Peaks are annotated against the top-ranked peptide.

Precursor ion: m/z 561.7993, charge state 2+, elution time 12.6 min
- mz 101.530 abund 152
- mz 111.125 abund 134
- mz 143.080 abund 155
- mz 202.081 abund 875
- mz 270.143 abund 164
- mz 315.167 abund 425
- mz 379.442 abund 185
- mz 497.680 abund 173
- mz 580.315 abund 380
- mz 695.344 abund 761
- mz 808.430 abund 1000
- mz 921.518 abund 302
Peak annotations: 580.32 is y4, 695.34 is y5, 808.43 is y6, 921.52 is y7, 202.08 is b2, 315.17 is b3
Possible identities:
* SNLLDYNRK, probability 0.99
Modified residues: none | Precursor mass error: +1.0 ppm | Explained intensity: 80% | Bond coverage: 4 of 8 | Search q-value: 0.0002 | From protein: inorganic diphosphatase (CPZ25_018565, A0A4P9CE84) | Location: 292-300 | Measured neutral mass: 1121.584 Da | Stretches of unproven order: S1-N2, Y6-K9

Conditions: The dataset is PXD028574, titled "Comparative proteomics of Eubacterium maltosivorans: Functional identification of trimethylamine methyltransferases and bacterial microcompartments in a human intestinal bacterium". The origin of the sample is Eubacterium maltosivorans. The protein sample was treated with trypsin for digestion. Fragment spectra were generated by HCD and measured on Orbitrap Exploris 480.